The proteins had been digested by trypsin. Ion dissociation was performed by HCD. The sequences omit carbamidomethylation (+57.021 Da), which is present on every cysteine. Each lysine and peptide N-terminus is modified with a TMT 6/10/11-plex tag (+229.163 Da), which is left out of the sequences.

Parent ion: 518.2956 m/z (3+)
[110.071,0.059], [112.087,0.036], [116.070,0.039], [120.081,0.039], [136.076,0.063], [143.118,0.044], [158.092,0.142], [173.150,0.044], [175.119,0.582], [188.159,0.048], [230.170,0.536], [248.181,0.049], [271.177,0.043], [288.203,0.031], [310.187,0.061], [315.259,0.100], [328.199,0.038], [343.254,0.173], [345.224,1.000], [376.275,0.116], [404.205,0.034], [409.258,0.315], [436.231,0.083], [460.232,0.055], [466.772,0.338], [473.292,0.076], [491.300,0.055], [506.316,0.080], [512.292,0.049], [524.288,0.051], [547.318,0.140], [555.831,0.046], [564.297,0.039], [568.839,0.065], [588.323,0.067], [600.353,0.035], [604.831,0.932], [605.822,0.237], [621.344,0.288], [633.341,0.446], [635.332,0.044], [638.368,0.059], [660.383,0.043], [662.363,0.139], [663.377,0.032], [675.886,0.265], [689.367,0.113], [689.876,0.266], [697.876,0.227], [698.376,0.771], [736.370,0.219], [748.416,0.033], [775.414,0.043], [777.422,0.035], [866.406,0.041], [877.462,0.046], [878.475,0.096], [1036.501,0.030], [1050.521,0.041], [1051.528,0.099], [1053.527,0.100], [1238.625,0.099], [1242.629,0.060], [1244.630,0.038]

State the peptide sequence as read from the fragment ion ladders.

Precursor (3+) at m/z 518.2956: neutral mass 1551.865 Da.

Series: y; read from: C-terminus; start: water plus a proton (19.018):
y1 175.119: +156.101 = R
y2 288.203: +113.084 = L/I
y3 345.224: +57.021 = G
Between the last y ion and the whole peptide (MH+): 1207.65 = a gap, left open

b series, N-terminal residue first, counted from a proton (1.007):
b1 343.254: +342.247 = L/I with the terminal +229.16
b2 506.316: +163.062 = Y
b3 621.344: +115.028 = D
b4 736.370: +115.026 = D

b 736.370 plus y 345.224 differs from the neutral mass plus two protons by 472.29 = possibly D + K(+229.16)

Sequence with mass gaps: LYDD{472.29}GLR. L = Leu or Ile.

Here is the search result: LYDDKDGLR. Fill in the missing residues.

K[TMT6plex]D weighs 472.285, for the gap of 472.29.
Total: 1551.866 Da calculated, 1551.865 Da from the precursor.

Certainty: 0.99
Marked peaks:
- imm. R-17, 112.09
- imm. Y, 136.08
- y1-17, 158.09
- y1, 175.12
- whole tag, 230.17
- y2-17, 271.18
- y2, 288.20
- a1, 315.26
- y3-17, 328.20
- b1, 343.25
- y3, 345.22
- y5^2, 409.26
- y6^2, 466.77
- int. DK, 473.29
- b2, 506.32
- prec-18^3, 512.29
- y7^2, 524.29
- b5^2, 547.32
- int. DDK, 588.32
- b6^2, 604.83
- y8^2, 605.82
- b3, 621.34
- b7^2, 633.34
- b4, 736.37